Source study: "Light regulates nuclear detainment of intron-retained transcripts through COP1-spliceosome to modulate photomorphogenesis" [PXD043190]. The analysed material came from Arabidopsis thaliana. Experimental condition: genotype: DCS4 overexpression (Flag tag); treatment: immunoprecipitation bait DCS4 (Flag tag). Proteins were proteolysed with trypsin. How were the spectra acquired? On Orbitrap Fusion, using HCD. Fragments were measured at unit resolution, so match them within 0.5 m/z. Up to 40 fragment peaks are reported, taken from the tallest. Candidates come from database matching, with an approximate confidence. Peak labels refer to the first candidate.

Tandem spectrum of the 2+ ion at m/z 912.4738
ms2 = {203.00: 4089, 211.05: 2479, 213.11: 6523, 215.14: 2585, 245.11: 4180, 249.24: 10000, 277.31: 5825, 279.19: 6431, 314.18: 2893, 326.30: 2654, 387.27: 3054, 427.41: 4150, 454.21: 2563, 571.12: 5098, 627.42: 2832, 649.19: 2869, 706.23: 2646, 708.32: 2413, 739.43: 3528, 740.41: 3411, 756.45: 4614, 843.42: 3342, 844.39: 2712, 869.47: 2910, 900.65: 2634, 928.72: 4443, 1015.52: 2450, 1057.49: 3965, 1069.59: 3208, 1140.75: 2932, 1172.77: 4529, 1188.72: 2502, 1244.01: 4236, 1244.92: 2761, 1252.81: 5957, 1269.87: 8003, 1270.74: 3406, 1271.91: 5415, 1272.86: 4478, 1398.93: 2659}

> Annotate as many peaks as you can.
y2 +LF = 279.19 | b2 +LV = 213.11 | b3 +L = 326.30 | b4 +T = 427.41 | b7 +SPQ = 739.43 | b10 +NSE = 1069.59 | b11 +A = 1140.75 | b12 +E = 1269.87 | b12 iso1 = 1270.74

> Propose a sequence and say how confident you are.
LVLTSPQNSEAEIYLF
Confidence in the match: very strong

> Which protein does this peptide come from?
glucose-6-phosphate 1-epimerase (At5g66530, Q9FJY6), residues 48 to 63; it is shared, with other genes numbering 2.

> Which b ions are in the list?
b2, b3, b4, b7, b10, b11 and b12.

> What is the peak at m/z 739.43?
m/z: 739.43 | Ion: b7 | Description: the first 7 residues (LVLTSPQ), charge 1+